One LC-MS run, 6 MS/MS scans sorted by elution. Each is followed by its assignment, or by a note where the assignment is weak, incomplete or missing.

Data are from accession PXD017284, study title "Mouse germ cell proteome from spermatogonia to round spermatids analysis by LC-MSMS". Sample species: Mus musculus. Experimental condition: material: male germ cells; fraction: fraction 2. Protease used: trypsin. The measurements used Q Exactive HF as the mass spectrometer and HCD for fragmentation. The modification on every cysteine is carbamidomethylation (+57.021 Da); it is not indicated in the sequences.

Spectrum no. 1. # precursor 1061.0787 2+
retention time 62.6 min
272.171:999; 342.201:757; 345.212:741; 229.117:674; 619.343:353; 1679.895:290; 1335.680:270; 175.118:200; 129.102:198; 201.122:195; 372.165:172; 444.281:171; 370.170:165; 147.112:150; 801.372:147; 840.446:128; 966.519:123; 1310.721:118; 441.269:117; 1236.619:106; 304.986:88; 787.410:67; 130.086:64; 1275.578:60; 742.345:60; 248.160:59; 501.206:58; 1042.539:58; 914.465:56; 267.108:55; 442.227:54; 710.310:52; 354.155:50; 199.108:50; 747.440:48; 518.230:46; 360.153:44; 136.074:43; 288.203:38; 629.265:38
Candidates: {"DLIVPTGNPQDGKDLIVPTK as its M+1 isotope": "90%"}
Intensity explained: 58%
Bond coverage: 9 of 19
Interpreted peaks: y1 at 147.112; y2 at 248.160; y3 at 345.212; y4 at 444.281; y12 at 1310.721; y16 at 1679.895; y16 2+ at 840.446; b2 at 229.117; b3 at 342.201; b4 at 441.269; b13 at 1335.680; y1-H2O at 129.102; y1-NH3 at 130.086; a2 at 201.122; internal-PT at 199.108; internal-PTGN at 370.170

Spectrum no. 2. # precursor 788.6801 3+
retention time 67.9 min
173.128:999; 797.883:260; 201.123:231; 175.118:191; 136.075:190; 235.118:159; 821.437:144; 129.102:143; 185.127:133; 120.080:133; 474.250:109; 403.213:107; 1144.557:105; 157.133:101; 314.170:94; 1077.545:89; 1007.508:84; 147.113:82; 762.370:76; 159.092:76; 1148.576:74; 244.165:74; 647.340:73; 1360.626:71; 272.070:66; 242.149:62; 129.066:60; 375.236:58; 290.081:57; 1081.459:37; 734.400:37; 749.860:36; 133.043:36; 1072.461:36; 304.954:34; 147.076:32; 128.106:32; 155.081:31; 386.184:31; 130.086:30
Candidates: {"TVECYDPHTDHWSFLAPMR as its M+2 isotope": "99%"}
Intensity explained: 76%
Bond coverage: 10 of 18
Interpreted peaks: y1 at 175.118; y3 at 403.213; y4 at 474.250; y6 at 734.400; y7 at 821.437; y8 at 1007.508; y9 at 1144.557; y11 at 1360.626; y13 2+ at 797.883; y17 2+ at 1081.459; b2 at 201.123; y3-NH3 at 386.184; y17-H2O 2+ at 1072.461; a2 at 173.128; internal-LA-CO at 157.133; internal-LA at 185.127; internal-PH at 235.118; internal-EC-H2O at 272.070; internal-EC at 290.081; F immonium at 120.080; C(cam) immonium at 133.043; Y immonium at 136.075; W immonium at 159.092

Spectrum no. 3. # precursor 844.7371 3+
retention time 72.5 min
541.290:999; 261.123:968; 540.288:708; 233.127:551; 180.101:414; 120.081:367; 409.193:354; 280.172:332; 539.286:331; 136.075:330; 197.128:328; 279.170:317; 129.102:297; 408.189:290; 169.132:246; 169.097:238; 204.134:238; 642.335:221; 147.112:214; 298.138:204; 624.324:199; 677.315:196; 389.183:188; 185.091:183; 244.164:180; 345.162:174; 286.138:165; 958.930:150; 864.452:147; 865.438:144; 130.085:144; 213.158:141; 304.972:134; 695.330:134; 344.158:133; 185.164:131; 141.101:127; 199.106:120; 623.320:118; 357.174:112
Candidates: {"LM[Oxidation]QLIVENFPSYRDEAEFEGK as its M+1 isotope": "60%"}
Interpreted peaks: y1 at 147.112; y2 at 204.134; y16 2+ at 958.930; b2 at 261.123; b3 at 389.183; y1-H2O at 129.102; y1-NH3 at 130.085; b2-CH4SO at 197.128; a2 at 233.127; F immonium at 120.081; Y immonium at 136.075

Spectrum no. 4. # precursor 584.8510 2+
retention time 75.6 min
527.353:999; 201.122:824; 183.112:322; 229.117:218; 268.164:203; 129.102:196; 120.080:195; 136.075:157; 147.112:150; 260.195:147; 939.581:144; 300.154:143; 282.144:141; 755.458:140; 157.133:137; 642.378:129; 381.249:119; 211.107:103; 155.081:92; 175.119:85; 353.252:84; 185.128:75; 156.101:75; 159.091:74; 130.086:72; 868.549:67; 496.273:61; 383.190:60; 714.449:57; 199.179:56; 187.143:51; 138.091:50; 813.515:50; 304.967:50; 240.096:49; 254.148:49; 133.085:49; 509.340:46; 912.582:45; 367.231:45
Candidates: {"EVALLDPGLLK as its M+1 isotope": "99%"}
Intensity explained: 72%
Bond coverage: 7 of 10
Interpreted peaks: y1 at 147.112; y2 at 260.195; y5 at 527.353; y6 at 642.378; y7 at 755.458; y8 at 868.549; y9 at 939.581; b2 at 229.117; b3 at 300.154; y1-H2O at 129.102; y1-NH3 at 130.086; b2-H2O at 211.107; b3-H2O at 282.144; a2 at 201.122; internal-PG at 155.081; internal-AL-CO at 157.133; internal-AL at 185.128; internal-PGL at 268.164; internal-PGLL at 381.249; internal-LDPG at 383.190

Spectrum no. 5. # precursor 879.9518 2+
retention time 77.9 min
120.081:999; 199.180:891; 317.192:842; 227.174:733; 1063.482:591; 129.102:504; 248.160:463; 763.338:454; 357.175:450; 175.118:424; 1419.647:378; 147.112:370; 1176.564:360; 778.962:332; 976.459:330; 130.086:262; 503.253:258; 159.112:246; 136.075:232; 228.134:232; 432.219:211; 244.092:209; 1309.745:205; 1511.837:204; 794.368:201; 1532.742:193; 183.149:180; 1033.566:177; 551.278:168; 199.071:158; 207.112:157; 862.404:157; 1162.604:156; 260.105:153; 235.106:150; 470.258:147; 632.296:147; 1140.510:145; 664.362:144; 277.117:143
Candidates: {"LIINELSNVMEAN[Deamidated]AAR": "99%"}
Error: -5.2 ppm
Intensity explained: 52%
Bond coverage: 11 of 15
Interpreted peaks: y1 at 175.118; y3 at 317.192; y4 at 432.219; y5 at 503.253; y6 at 632.296; y7 at 763.338; y8 at 862.404; y10 at 1063.482; y11 at 1176.564; y13 at 1419.647; y14 at 1532.742; b2 at 227.174; a2 at 199.180; internal-IN at 228.134; internal-NE at 244.092; internal-INE at 357.175; internal-IINE at 470.258

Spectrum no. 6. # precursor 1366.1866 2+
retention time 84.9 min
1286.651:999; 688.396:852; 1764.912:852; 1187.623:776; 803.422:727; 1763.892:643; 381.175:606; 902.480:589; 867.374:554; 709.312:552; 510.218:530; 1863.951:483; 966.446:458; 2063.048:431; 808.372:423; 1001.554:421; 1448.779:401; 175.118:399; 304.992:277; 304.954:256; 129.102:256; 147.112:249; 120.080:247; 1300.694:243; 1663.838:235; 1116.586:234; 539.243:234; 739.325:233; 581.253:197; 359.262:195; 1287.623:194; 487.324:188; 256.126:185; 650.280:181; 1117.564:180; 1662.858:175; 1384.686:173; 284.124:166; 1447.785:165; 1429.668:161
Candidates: {"TGPPGEEAQVTSQFIADVVDNSQVIK as its M+2 isotope": "90%", "TGPPGEEAQVTSQ[Deamidated]FIADVVDNSQVIK as its M+1 isotope": "10%"}
Either deamidation, or the instrument picked a heavier isotope.
Intensity explained: 64%
Bond coverage: 17 of 25
Interpreted peaks (first sequence): y1 at 147.112; y3 at 359.262; y4 at 487.324; y6 at 688.396; y7 at 803.422; y8 at 902.480; y9 at 1001.554; y10 at 1116.586; y11 at 1187.623; y12 at 1300.694; y13 at 1447.785; y15 at 1662.858; y16 at 1763.892; b3 at 256.126; b6 at 539.243; b8 at 739.325; b9 at 867.374; b10 at 966.446; b14 at 1429.668; y1-H2O at 129.102; b7-H2O at 650.280; internal-PGE at 284.124; internal-PPGE at 381.175; internal-PPGEE at 510.218; internal-PPGEEA at 581.253; F immonium at 120.080; y13 iso1 at 1448.779